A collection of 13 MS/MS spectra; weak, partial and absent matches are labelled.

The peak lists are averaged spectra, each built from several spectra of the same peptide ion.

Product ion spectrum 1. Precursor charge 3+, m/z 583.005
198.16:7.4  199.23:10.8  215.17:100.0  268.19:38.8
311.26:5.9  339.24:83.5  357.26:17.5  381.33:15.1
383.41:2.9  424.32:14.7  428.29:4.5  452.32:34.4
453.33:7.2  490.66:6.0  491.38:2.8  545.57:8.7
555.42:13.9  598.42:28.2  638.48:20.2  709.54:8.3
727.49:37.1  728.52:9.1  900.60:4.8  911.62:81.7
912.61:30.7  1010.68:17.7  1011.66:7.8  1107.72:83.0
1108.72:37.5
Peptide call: EINLAVPVAIEKPPEK (0.90)
Modifications: none; Theoretical neutral mass: 1745.9927 Da
Ion assignments: 215.17 (a(2)), 339.24 (b(3)-H2O), 1107.72 (y(10)), 911.62 (y(8)), 1108.72 (y(10) iso1), 727.49 (y(6)), 452.32 (b(4)-H2O or y(4)-H2O), 912.61 (y(8) iso1), 598.42 (y(5)), 1010.68 (y(9)), 357.26 (b(3)), 728.52 (y(6) iso1), 545.57 (y(10)-H2O++), 709.54 (a(7) or y(6)-H2O), 1011.66 (y(9) iso1)

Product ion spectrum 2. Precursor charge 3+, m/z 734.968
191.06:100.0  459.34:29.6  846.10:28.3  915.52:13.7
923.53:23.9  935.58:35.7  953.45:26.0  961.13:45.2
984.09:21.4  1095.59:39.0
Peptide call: FADDM[Oxidation]SSGGSHGDLDDFSAQK (0.60)
Ion assignments: 191.06 (a(2)), 1095.59 (y(10)), 935.58 (y(18)++), 953.45 (b(10)-H2O), 923.53 (y(8)), 984.09 (y(19)-H2O++)

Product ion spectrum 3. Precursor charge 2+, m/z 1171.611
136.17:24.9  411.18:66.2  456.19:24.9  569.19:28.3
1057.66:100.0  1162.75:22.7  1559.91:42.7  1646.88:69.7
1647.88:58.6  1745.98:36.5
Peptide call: DLPDGVVSGDFNYVINLLVHR (0.90)
Modifications: none; Theoretical neutral mass: 2341.2066 Da; Taxon: Zea mays
Ion assignments: 1057.66 (y(19)++), 1646.88 (y(14)), 411.18 (y(3)), 1647.88 (y(14) iso1), 1559.91 (y(13)), 1745.98 (y(15)), 569.19 (a(6)), 136.17 (immonium Y), 1162.75 (precursor-H2O++)

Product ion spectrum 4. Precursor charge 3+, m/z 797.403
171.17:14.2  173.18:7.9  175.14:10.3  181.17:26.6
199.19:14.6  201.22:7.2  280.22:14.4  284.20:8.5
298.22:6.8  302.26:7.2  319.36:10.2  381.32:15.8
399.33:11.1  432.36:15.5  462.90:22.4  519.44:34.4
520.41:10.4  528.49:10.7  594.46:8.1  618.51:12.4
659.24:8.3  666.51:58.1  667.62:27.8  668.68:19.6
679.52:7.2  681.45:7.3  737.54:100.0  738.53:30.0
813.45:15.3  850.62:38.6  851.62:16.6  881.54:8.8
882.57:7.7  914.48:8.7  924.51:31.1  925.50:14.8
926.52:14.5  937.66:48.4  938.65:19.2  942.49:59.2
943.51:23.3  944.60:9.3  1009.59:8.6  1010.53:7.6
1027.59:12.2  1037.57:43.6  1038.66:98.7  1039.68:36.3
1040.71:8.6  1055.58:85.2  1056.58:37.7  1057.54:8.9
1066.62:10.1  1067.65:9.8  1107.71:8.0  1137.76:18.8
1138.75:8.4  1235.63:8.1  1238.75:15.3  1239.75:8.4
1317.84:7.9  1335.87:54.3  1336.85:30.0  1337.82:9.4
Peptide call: EPDRNSNELPTVTSIAFSISGR (0.99)
Modifications: none; Theoretical neutral mass: 2389.1874 Da; Taxon: Zea mays
Ion assignments: 737.54 (y(7)), 1038.66 (y(10)), 1055.58 (b(9)), 942.49 (b(8)), 666.51 (y(6)), 1335.87 (y(13)), 937.66 (y(9)), 1037.57 (b(9)-H2O), 850.62 (y(8)), 1056.58 (b(9) iso1), 1039.68 (y(10) iso1), 519.44 (y(5)), 924.51 (b(8)-H2O), 738.53 (y(7) iso1), 1336.85 (y(13) iso1), 667.62 (y(6) iso1), 943.51 (b(8) iso1), 938.65 (y(9) iso1), 1137.76 (y(11)), 851.62 (y(8) iso1), 432.36 (y(4)), 1238.75 (y(12)), 813.45 (b(7)), 199.19 (a(2)), 618.51 (b(11)-H2O++), 1027.59 (a(9) or b(19)-H2O++), 528.49 (b(9)++), 520.41 (y(5) iso1), 175.14 (y(1)), 319.36 (y(3)), 914.48 (a(8)), 1138.75 (y(11) iso1), 1239.75 (y(12) iso1), 594.46 (b(5)-H2O), 1317.84 (y(13)-H2O), 681.45 (b(6)-H2O), 302.26 (y(3)-NH3)

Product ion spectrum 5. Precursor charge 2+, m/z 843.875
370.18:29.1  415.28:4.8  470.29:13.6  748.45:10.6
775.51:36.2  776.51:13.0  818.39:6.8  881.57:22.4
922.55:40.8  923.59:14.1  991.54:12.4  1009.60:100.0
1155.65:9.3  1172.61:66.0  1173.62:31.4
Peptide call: C[Carbamidomethyl]PEQYSFIDDERK (0.90)
Modifications: carbamidomethylation on C1; Theoretical neutral mass: 1685.7355 Da
Ion assignments: 1009.60 (y(8)), 1172.61 (y(9)), 922.55 (y(7)), 775.51 (y(6)), 1173.62 (y(9) iso1), 370.18 (b(3)-NH3), 923.59 (y(7) iso1), 776.51 (y(6) iso1), 991.54 (y(8)-H2O), 748.45 (b(6)-NH3), 1155.65 (y(9)-NH3), 415.28 (y(3)-NH3)

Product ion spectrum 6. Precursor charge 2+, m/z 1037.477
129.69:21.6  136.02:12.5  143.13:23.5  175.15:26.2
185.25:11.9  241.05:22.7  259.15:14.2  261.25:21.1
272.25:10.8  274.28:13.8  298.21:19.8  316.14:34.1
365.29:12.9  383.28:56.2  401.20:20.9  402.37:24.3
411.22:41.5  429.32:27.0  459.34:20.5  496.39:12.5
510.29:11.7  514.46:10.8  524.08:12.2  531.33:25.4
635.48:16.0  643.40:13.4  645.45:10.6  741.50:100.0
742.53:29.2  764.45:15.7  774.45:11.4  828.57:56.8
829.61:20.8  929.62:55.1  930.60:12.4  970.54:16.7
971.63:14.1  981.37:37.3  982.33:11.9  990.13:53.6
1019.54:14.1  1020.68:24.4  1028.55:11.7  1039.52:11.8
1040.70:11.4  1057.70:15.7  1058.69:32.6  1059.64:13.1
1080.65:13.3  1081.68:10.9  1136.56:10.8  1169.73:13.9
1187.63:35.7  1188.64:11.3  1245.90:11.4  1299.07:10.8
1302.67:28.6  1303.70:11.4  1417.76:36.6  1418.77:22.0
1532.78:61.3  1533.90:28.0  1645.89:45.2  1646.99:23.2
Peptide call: EEGILDDDEETSPIEQVR (0.99)
Modifications: none; Theoretical neutral mass: 2072.9386 Da
Ion assignments: 741.50 (y(6)), 1532.78 (y(13)), 828.57 (y(7)), 929.62 (y(8)), 1645.89 (y(14)), 411.22 (b(4)-H2O), 1417.76 (y(12)), 1187.63 (y(10)), 316.14 (b(3)), 1058.69 (y(9)), 742.53 (y(6) iso1), 1302.67 (y(11)), 1533.90 (y(13) iso1), 429.32 (b(4)), 175.15 (y(1)), 531.33 (y(4)), 402.37 (y(3)), 1646.99 (y(14) iso1), 1418.77 (y(12) iso1), 829.61 (y(7) iso1), 298.21 (b(3)-H2O), 259.15 (b(2)), 1169.73 (y(10)-H2O), 274.28 (y(2)), 1059.64 (y(9) iso1), 930.60 (y(8) iso1), 1028.55 (precursor-H2O++), 1303.70 (y(11) iso1), 1188.64 (y(10) iso1), 514.46 (a(5) or y(4)-NH3)

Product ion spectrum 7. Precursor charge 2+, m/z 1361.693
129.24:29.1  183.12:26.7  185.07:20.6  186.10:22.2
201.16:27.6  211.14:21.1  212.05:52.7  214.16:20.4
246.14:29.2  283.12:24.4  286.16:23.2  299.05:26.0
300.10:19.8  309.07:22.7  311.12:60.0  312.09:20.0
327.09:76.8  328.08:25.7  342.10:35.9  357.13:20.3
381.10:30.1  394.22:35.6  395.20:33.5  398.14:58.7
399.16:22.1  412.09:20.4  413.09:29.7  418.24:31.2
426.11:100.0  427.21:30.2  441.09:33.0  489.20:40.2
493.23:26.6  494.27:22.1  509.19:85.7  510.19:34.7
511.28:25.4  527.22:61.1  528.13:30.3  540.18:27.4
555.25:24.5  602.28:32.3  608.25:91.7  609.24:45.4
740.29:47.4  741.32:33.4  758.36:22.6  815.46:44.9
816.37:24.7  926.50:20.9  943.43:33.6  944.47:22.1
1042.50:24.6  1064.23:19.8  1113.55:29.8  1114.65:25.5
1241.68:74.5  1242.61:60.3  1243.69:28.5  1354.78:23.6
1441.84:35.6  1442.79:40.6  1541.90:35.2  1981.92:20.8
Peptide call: DPNVTVN[Deamidated]PDEVVSLGAAVQ[Deamidated]GGVLAGDVK (0.90)
Modifications: deamidation on N7 and deamidation on Q19; Theoretical neutral mass: 2721.3709 Da
Ion assignments: 426.11 (b(4)), 608.25 (b(6)-H2O), 509.19 (b(5)-H2O), 327.09 (b(3)), 527.22 (b(5)), 1242.61 (y(14)), 398.14 (a(4)), 609.24 (b(6)-H2O iso1), 815.46 (y(9)), 1442.79 (y(16)), 489.20 (y(5)), 1541.90 (y(17)), 510.19 (b(5)-H2O iso1), 943.43 (y(20)++), 602.28 (y(6)), 418.24 (y(4)), 427.21 (b(4) iso1), 246.14 (y(2)), 1243.69 (y(14) iso1), 299.05 (a(3)), 816.37 (y(9) iso1), 309.07 (b(3)-H2O), 758.36 (y(8)), 944.47 (y(10)), 926.50 (y(10)-H2O), 1981.92 (y(21)), 185.07 (a(2))

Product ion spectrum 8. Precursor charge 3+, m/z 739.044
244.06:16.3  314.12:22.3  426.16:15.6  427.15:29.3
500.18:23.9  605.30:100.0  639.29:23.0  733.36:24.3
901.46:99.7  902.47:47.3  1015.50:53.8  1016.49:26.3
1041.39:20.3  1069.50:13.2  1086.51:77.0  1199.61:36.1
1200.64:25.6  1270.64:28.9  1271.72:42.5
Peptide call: DTVQC[Carbamidomethyl]VELAIANPAKPGEFR (0.90)
Modifications: carbamidomethylation on C5; Theoretical neutral mass: 2214.1103 Da
Ion assignments: 605.30 (y(5)), 901.46 (y(8)), 1086.51 (y(10)), 1015.50 (y(9)), 902.47 (y(8) iso1), 1199.61 (y(11)), 427.15 (b(4)-NH3), 1270.64 (y(12)), 733.36 (y(6)), 426.16 (b(4)-H2O), 1069.50 (y(10)-NH3)

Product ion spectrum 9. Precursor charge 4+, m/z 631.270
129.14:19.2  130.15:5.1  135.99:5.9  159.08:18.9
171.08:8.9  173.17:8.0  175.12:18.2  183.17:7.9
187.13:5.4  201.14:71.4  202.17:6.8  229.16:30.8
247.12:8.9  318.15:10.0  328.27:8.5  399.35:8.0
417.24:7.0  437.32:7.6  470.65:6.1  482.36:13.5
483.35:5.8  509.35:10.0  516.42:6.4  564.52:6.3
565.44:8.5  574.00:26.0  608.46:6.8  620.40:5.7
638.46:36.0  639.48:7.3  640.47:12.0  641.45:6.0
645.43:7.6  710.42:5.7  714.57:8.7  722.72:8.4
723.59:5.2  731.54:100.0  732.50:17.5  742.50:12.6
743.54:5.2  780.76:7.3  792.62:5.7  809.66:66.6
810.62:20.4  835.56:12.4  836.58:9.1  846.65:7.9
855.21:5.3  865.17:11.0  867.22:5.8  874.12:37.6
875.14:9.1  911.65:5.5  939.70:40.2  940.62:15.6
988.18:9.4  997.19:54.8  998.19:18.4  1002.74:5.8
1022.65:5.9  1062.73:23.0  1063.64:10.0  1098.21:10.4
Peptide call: DLVAMDMEGVWEEMEEC[Carbamidomethyl]HRR (0.99)
Modifications: carbamidomethylation on C17; Theoretical neutral mass: 2521.0494 Da
Ion assignments: 731.54 (y(10)++), 201.14 (a(2)), 809.66 (y(12)++), 997.19 (y(15)++), 939.70 (y(14)++), 874.12 (y(13)++), 638.46 (y(9)++), 229.16 (b(2)), 574.00 (y(8)++), 1062.73 (y(16)++), 159.08 (immonium W), 175.12 (y(1)), 1098.21 (y(17)++), 509.35 (y(7)++), 328.27 (b(3)), 399.35 (b(4)), 645.43 (b(6)), 780.76 (y(11)++)

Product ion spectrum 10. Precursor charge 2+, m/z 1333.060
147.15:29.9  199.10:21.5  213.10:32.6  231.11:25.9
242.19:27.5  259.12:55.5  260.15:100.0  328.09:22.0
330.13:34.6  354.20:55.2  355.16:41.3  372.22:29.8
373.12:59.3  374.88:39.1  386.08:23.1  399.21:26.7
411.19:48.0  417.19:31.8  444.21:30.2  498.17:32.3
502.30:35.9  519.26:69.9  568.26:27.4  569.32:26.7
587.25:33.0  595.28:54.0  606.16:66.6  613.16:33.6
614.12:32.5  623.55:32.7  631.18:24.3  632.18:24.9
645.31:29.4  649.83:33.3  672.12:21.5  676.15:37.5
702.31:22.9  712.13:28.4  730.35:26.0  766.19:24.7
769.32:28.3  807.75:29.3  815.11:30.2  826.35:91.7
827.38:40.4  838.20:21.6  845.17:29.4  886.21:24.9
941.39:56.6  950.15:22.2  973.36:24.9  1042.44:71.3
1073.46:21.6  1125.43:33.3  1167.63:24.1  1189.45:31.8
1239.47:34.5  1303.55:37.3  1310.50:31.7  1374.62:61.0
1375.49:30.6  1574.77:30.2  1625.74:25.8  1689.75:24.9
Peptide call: EELGSDVDMDSLANM[Oxidation]TDGYSGSDLK (0.99)
Modifications: oxidation on M15; Theoretical neutral mass: 2664.1055 Da
Ion assignments: 260.15 (y(2)), 826.35 (y(8)), 1042.44 (y(10)), 519.26 (y(5)), 606.16 (y(6)), 1374.62 (y(13)), 941.39 (y(9)), 259.12 (b(2)), 354.20 (b(3)-H2O), 411.19 (b(4)-H2O), 827.38 (y(8) iso1), 1303.55 (y(12)), 613.16 (b(6)-H2O), 498.17 (b(5)-H2O), 1189.45 (y(11)), 1375.49 (y(13) iso1), 1574.77 (y(15)), 147.15 (y(1)), 372.22 (b(3)), 845.17 (b(8) or y(16)++), 769.32 (y(7)), 242.19 (y(2)-H2O), 730.35 (b(7)), 231.11 (a(2)), 1689.75 (y(16)), 631.18 (b(6)), 702.31 (a(7)), 1073.46 (b(10)-H2O)

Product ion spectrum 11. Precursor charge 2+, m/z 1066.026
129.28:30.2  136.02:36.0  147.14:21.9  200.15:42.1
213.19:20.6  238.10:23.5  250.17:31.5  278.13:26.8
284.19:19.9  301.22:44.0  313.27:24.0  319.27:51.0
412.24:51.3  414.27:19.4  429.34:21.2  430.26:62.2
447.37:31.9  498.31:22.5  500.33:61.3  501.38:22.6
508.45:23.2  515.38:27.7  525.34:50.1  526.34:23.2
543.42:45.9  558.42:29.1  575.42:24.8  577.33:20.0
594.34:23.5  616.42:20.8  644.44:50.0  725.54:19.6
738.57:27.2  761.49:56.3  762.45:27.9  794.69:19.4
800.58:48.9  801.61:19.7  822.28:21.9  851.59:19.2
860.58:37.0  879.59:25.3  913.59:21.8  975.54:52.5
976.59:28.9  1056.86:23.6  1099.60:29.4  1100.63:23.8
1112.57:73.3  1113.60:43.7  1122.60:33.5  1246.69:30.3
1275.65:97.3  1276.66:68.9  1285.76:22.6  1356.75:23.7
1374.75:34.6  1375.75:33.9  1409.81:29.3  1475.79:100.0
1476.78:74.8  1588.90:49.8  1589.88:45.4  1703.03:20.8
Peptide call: ETAQLITVYHDVWQQGDK (0.99)
Modifications: none; Theoretical neutral mass: 2130.0382 Da
Ion assignments: 1475.79 (y(12)), 1275.65 (y(10)), 1476.78 (y(12) iso1), 1112.57 (y(9)), 1276.66 (y(10) iso1), 430.26 (b(4)), 761.49 (y(6)), 975.54 (y(8)), 412.24 (b(4)-H2O), 319.27 (y(3)), 525.34 (b(5)-H2O), 1588.90 (y(13)), 543.42 (b(5)), 1589.88 (y(13) iso1), 301.22 (y(3)-H2O), 1113.60 (y(9) iso1), 860.58 (y(7)), 136.02 (immonium Y), 1374.75 (y(11)), 1375.75 (y(11) iso1), 447.37 (y(4)), 129.28 (y(1)-H2O), 558.42 (y(5)-NH3), 976.59 (y(8) iso1), 762.45 (y(6) iso1), 515.38 (a(5)), 738.57 (y(12)++), 575.42 (y(5)), 1356.75 (y(11)-H2O), 147.14 (y(1)), 429.34 (y(4)-H2O), 213.19 (b(2)-H2O), 284.19 (b(3)-H2O), 851.59 (y(14)++)

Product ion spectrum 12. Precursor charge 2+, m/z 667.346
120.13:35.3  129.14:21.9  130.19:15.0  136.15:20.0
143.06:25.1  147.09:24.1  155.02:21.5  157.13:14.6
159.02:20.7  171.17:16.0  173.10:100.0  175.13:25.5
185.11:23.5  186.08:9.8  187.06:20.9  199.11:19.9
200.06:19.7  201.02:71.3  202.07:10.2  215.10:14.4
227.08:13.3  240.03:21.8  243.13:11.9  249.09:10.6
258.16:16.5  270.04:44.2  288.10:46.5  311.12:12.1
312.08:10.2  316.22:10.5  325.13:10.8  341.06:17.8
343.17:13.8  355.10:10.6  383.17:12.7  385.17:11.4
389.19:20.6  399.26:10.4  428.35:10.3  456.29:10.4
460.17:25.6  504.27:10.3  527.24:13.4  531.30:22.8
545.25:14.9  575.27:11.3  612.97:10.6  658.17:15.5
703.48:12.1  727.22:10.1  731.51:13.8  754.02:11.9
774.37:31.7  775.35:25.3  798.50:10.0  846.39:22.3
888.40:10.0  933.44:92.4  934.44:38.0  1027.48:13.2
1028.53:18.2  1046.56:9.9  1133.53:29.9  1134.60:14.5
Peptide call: AESISDSLAALEK (0.99)
Modifications: none; Theoretical neutral mass: 1332.6773 Da
Ion assignments: 173.10 (a(2)), 933.44 (y(9)), 201.02 (b(2)), 288.10 (b(3)), 270.04 (b(3)-H2O), 934.44 (y(9) iso1), 1133.53 (y(11)), 460.17 (y(4) or a(5)), 147.09 (y(1)), 531.30 (y(5)), 846.39 (y(8)), 129.14 (y(1)-H2O), 389.19 (y(3)), 1028.53 (y(10)-H2O), 658.17 (precursor-H2O++), 1134.60 (y(11) iso1), 731.51 (y(7)), 383.17 (b(4)-H2O), 1046.56 (y(10))

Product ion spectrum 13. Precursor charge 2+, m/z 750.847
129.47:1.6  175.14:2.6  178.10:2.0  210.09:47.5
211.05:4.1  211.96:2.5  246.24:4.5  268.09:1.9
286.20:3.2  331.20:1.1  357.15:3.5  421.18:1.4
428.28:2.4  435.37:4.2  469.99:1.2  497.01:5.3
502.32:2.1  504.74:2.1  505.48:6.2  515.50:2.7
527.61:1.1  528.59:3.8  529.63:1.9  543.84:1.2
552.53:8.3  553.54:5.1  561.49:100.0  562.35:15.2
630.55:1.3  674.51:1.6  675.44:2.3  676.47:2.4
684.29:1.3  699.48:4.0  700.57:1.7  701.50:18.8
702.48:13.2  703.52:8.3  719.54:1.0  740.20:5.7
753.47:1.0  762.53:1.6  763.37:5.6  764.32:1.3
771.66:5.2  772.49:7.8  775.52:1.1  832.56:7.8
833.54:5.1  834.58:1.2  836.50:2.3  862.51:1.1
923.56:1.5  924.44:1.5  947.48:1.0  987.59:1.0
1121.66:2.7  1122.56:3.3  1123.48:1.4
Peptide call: ATAAAQSHSPSMDAR (0.90)
Modifications: none; Theoretical neutral mass: 1499.6787 Da
Ion assignments: 763.37 (y(7)), 246.24 (y(2)), 1122.56 (b(12)-H2O), 175.14 (y(1)), 676.47 (y(6)), 764.32 (y(7) iso1)

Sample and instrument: Sample organism: Zea mays. Acquired with HCD fragmentation. Fragment tolerance: 0.5 m/z.